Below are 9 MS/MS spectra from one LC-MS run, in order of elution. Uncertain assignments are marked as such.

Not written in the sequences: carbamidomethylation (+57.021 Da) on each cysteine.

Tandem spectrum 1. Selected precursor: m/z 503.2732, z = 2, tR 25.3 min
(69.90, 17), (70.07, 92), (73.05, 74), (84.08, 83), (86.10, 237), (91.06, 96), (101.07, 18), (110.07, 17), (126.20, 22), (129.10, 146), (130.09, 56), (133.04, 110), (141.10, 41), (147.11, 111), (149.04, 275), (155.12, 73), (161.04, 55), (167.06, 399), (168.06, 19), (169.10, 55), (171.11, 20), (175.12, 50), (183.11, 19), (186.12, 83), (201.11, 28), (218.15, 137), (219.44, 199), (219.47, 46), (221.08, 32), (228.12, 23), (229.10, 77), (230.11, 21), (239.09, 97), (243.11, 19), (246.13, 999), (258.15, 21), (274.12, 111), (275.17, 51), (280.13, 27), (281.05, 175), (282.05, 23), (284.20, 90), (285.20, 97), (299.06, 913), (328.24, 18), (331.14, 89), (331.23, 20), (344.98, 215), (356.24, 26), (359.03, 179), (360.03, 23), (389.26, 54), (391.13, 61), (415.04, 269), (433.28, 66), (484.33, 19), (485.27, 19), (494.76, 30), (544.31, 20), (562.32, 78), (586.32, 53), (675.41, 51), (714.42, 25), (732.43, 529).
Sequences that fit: none found

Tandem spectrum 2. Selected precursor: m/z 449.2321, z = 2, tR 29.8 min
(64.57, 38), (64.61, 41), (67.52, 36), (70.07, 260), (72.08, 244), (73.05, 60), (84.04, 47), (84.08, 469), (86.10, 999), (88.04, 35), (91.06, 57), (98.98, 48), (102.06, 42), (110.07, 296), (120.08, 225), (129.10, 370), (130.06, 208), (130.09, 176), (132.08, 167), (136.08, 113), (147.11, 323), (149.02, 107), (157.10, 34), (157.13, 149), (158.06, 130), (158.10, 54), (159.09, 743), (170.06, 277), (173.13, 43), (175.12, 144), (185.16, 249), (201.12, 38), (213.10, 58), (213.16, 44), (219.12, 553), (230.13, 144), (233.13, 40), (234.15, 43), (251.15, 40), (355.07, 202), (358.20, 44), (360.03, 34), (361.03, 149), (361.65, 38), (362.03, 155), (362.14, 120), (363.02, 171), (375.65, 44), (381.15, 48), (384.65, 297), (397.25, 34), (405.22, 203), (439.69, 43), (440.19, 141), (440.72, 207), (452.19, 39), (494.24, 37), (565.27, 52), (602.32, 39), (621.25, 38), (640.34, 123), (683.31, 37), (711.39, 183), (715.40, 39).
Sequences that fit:
1. WANEHLK (low, 60%)
Interpreted peaks: 84.04 Imm-E-H2O, 84.08 Imm-K-NH3, 86.10 Imm-L/I, 102.06 Imm-E, 110.07 Imm-H, 129.10 y1-H2O, 130.09 y1-NH3, 147.11 y1, 159.09 Imm-W, 230.13 a2, 381.15 internal NEH, 397.25 y3, 440.72 p-NH3^2, 452.19 internal ANEH, 494.24 internal NEHL, 621.25 b5-NH3, 640.34 y5, 711.39 y6

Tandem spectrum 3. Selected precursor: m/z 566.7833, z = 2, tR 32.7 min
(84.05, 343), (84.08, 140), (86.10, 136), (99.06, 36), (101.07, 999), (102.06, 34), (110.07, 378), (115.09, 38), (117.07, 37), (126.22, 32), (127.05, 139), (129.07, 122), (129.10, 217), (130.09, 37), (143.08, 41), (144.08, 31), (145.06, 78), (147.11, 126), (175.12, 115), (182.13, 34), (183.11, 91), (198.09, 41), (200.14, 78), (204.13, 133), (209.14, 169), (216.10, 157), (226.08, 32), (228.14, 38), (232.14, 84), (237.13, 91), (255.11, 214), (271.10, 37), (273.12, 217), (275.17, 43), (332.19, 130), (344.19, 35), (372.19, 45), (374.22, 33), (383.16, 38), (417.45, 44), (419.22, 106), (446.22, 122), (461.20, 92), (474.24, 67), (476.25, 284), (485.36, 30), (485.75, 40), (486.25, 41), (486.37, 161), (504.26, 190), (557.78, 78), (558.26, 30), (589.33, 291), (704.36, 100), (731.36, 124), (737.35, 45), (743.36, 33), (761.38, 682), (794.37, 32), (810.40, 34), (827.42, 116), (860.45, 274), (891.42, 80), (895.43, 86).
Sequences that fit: no confident match

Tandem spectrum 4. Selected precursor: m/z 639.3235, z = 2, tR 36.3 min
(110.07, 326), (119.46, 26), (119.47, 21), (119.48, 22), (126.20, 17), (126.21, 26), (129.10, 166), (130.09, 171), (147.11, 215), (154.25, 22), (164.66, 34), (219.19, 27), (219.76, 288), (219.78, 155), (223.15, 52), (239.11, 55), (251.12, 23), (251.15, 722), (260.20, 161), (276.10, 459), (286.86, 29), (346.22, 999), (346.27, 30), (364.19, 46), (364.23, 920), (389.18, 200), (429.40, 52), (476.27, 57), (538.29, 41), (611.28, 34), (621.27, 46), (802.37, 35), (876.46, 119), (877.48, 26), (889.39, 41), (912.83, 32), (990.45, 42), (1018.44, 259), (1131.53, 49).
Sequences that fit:
1. SDQSRLDSELK (medium, 80%)
Interpreted peaks: 129.10 y1-H2O, 130.09 y1-NH3, 147.11 y1, 260.20 y2, 476.27 y4, 538.29 y9^2, 802.37 b7, 889.39 b8, 990.45 a9, 1018.44 b9, 1131.53 b10

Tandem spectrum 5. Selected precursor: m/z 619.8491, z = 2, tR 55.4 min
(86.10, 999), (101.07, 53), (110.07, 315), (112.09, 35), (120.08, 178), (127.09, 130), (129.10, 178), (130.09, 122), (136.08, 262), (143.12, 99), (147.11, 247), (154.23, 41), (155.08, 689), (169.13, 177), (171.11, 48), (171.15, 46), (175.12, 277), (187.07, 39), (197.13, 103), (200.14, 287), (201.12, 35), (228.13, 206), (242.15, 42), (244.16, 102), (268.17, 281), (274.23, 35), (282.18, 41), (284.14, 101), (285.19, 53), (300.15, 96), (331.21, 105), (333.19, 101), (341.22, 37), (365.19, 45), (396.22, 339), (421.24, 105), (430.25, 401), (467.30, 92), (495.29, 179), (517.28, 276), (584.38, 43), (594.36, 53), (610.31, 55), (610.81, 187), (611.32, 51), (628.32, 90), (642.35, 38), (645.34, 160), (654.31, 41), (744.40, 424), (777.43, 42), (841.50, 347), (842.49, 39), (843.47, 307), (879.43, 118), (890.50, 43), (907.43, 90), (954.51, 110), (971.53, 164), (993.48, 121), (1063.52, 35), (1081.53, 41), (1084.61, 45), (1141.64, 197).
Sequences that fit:
1. PGLQVVQSPWK (fairly high, 90%)
Bond coverage: 10 of 10 | Order taken from the database: none
Interpreted peaks: 86.10 Imm-L/I, 101.07 Imm-Q, 127.09 a2, 129.10 y1-H2O, 130.09 y1-NH3, 143.12 internal GL-CO, 147.11 y1, 155.08 b2, 171.11 internal GL, 200.14 internal QV-CO, 228.13 internal QV, 242.15 internal LQ, 268.17 b3, 284.14 internal PW, 333.19 y2, 341.22 internal LQV, 396.22 b4, 430.25 y3, 467.30 a5, 495.29 b5, 517.28 y4, 594.36 b6, 628.32 y5-NH3, 645.34 y5, 744.40 y6, 843.47 y7, 954.51 y8-NH3, 971.53 y8, 1084.61 y9, 1141.64 y10

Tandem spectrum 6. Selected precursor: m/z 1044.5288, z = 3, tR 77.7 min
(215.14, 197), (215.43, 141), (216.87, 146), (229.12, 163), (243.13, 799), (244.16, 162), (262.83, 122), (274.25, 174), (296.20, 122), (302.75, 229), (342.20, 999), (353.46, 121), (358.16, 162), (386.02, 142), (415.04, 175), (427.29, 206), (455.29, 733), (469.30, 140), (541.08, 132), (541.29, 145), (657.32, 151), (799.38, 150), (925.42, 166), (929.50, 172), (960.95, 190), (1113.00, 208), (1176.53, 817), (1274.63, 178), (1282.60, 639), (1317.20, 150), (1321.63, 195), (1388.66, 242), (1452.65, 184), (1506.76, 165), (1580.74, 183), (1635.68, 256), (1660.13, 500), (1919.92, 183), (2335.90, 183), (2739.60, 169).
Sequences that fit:
1. LEVLIPEIPELHLGTADDPINSDCDSLR (fairly high, 90%)
Bond coverage: 8 of 27 | Order taken from the database: L1-E2, P6-I8, P9-L13, G14-D18, P19-C24, D25-R28
Interpreted peaks: 215.14 a2, 229.12 internal EV, 243.13 b2, 342.20 b3, 427.29 a4, 455.29 b4, 1113.00 y20^2, 1176.53 y10, 1282.60 y23^2, 1321.63 b24^2, 1635.68 y15

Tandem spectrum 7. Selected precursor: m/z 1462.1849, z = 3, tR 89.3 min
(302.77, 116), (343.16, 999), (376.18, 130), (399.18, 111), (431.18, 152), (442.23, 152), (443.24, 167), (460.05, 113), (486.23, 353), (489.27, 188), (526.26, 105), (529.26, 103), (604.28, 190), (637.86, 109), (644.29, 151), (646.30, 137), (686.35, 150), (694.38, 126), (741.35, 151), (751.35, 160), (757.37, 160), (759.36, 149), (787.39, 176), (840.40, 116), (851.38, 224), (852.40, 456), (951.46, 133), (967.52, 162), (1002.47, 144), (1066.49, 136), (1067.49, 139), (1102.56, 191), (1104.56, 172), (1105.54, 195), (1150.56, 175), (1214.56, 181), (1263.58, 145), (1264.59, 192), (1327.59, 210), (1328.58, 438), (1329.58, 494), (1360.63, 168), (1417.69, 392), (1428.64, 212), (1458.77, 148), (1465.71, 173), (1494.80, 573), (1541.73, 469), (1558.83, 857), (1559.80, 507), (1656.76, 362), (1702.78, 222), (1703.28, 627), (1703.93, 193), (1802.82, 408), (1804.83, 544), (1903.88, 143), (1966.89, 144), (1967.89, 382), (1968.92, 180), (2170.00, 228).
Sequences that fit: unassigned
A peptide near this m/z would explain some peaks: NVEVSDLTTYFDLVDFDVTNM(+15.99)LNDK, 2+, precursor 1462.19. Ions: 343.16 b3, 376.18 y3, 442.23 b4, 489.27 y4, 529.26 b5, 757.37 b7, 1327.59 y11

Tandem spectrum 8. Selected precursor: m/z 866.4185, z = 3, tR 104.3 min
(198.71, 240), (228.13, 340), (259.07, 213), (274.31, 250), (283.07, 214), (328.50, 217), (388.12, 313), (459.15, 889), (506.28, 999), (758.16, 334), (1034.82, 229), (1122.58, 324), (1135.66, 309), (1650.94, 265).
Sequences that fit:
1. (-17.03)-QM(+15.99)EAILDEVMSGVLNFLSDPHPR (low, 60%)
Interpreted peaks: 228.13 internal LN, 259.07 b2, 388.12 b3, 459.15 b4, 506.28 y4

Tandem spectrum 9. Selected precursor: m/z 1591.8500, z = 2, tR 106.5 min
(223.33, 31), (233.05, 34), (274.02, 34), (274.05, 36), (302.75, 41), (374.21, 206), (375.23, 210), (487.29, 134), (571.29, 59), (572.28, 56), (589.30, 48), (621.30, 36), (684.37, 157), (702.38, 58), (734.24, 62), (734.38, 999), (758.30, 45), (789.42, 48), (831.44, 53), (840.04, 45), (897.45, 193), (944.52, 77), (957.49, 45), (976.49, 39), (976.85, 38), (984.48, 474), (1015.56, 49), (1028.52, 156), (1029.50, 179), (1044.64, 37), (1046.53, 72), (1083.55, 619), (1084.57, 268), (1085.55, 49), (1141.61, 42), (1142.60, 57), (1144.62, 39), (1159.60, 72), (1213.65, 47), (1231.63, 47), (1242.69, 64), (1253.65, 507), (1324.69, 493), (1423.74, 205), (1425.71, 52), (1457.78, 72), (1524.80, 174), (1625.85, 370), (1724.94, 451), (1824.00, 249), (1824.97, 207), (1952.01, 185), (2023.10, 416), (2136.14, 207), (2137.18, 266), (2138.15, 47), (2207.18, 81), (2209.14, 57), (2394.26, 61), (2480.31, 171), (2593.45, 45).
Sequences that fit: unidentified

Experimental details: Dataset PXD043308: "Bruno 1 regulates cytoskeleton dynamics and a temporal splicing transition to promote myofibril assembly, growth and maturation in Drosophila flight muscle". Sampled organism(s): Drosophila melanogaster. Sample conditions: material: flight muscle. Digestion enzyme: trypsin. MS instrument: Q Exactive HF | fragmentation: HCD.